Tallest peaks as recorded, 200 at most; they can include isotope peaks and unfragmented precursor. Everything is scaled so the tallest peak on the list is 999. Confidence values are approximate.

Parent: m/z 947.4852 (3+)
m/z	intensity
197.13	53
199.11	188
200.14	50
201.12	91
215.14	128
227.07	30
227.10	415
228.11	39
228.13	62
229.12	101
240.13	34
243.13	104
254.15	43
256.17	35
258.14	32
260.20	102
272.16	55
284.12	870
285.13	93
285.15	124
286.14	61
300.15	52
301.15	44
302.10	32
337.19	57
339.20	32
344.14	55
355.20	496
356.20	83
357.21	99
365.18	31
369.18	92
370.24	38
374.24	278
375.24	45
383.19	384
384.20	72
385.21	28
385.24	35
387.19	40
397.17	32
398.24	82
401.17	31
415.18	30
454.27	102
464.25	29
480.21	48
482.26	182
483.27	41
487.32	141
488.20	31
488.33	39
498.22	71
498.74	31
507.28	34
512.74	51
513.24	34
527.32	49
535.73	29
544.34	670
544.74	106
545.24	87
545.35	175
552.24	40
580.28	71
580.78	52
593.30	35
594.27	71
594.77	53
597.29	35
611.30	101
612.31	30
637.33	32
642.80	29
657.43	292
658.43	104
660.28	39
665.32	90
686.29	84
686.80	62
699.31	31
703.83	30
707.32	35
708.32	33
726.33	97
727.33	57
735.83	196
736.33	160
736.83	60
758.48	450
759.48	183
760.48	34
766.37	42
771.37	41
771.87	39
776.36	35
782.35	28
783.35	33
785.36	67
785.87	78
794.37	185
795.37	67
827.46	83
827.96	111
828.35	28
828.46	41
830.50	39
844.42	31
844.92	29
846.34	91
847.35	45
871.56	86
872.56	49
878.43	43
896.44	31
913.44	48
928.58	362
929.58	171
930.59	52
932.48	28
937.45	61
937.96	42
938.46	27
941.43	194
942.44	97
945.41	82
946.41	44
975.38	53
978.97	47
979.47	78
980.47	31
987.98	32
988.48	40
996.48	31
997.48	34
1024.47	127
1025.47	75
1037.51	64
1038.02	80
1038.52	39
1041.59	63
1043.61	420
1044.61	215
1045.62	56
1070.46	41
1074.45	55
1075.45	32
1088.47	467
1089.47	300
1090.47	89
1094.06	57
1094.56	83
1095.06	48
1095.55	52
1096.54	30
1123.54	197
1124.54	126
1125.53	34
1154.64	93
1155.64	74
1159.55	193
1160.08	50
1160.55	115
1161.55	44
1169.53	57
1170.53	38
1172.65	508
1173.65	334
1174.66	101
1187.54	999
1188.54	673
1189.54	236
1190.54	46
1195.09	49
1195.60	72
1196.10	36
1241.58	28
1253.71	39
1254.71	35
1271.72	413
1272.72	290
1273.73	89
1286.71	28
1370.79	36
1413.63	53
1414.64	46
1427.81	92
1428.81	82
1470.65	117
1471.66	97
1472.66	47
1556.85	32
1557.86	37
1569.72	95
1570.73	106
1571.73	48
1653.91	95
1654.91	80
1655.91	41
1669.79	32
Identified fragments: {"260.20": "y2 +LK", "374.24": "y3 +N", "487.32": "y4 +L", "544.34": "y5 +G", "657.43": "y6 +I", "758.48": "y7 +T", "871.56": "y8 +L", "928.58": "y9 +G", "1043.61": "y10 +D", "1172.65": "y11 +E", "1271.72": "y12 +V", "1370.79": "y13 +V", "1427.81": "y14 +G", "1556.85": "y15 +E", "1653.91": "y16 +P", "827.46": "y16²⁺", "243.13": "b2 +LE", "300.15": "b3 +G", "665.32": "b6 +LDH", "794.37": "b7 +E", "941.43": "b8 +F", "1088.47": "b9 +M(+15.99)", "544.74": "b9²⁺", "1187.54": "b10 +V", "594.27": "b10²⁺", "642.80": "b11²⁺ +P", "1413.63": "b12 +E", "707.32": "b12²⁺", "1470.65": "b13 +G", "735.83": "b13²⁺", "1569.72": "b14 +V", "785.36": "b14²⁺", "357.21": "y3-NH3", "527.32": "y5-NH3", "1154.64": "y11-H2O", "1253.71": "y12-H2O", "776.36": "b7-H2O", "1024.47": "b9-CH4SO", "1070.46": "b9-H2O", "535.73": "b9-H2O²⁺", "1123.54": "b10-CH4SO", "1169.53": "b10-H2O", "215.14": "a2", "272.16": "a3", "637.33": "a6", "766.37": "a7", "913.44": "a8", "1159.55": "a10", "197.13": "VP internal", "199.11": "PE-CO internal", "200.14": "LN-CO internal", "201.12": "LD-CO internal", "227.10": "PE internal", "228.13": "LN internal", "229.12": "LD internal", "256.17": "GVV internal", "284.12": "PEG internal", "285.15": "GLN internal", "286.14": "GLD internal", "302.10": "EDG internal", "344.14": "VED internal", "383.19": "VPEG internal", "385.21": "EGVV internal", "385.24": "GLTI internal", "387.19": "DGLT internal", "398.24": "IGLN internal", "401.17": "VEDG internal", "415.18": "EGLD internal", "482.26": "PEGVV internal", "611.30": "PEGVVE internal", "228.11": "PE internal+i", "285.13": "PEG internal+i", "375.24": "y3+i", "384.20": "VPEG internal+i", "483.27": "PEGVV internal+i", "488.33": "y4+i", "545.24": "b9²⁺+i", "545.35": "y5+i", "594.77": "b10²⁺+i", "612.31": "PEGVVE internal+i", "658.43": "y6+i", "736.33": "b13²⁺+i", "736.83": "b13²⁺+2i", "759.48": "y7+i", "760.48": "y7+2i", "785.87": "b14²⁺+i", "795.37": "b7+i", "827.96": "y16²⁺+i", "828.46": "y16²⁺+2i", "872.56": "y8+i", "929.58": "y9+i", "930.59": "y9+2i", "942.44": "b8+i", "1025.47": "b9-CH4SO+i", "1044.61": "y10+i", "1045.62": "y10+2i", "1089.47": "b9+i", "1090.47": "b9+2i", "1124.54": "b10-CH4SO+i", "1155.64": "y11-H2O+i", "1160.55": "a10+i", "1161.55": "a10+2i", "1170.53": "b10-H2O+i", "1173.65": "y11+i", "1174.66": "y11+2i", "1188.54": "b10+i", "1189.54": "b10+2i", "1190.54": "b10+3i", "1254.71": "y12-H2O+i", "1272.72": "y12+i", "1273.73": "y12+2i", "1414.64": "b12+i", "1428.81": "y14+i", "1471.66": "b13+i", "1472.66": "b13+2i", "1557.86": "y15+i", "1570.73": "b14+i", "1571.73": "b14+2i", "1654.91": "y16+i", "1655.91": "y16+2i"}
Assignment: LEGLDHEFM(+15.99)VPEGVVEDGLTIGLNLK (confidence 0.99)
Calculated mass: 2839.4314 Da
Explained intensity: 80%
Bond coverage: 21 of 25
Precursor neutral mass: 2839.434 Da
Order not shown by the fragments: L1-E2, L4-H6, L25-K26

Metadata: The sample: organism: SEM1b microbial consortium (Ruminiclostridium thermocellum, Coprothermobacter proteolyticus, Methanothermobacter thermautotrophicus and others); material: cells from culture; medium: spruce cellulose medium; time: 18 h. The protease used was trypsin. Instrument and fragmentation method: Q Exactive, HCD.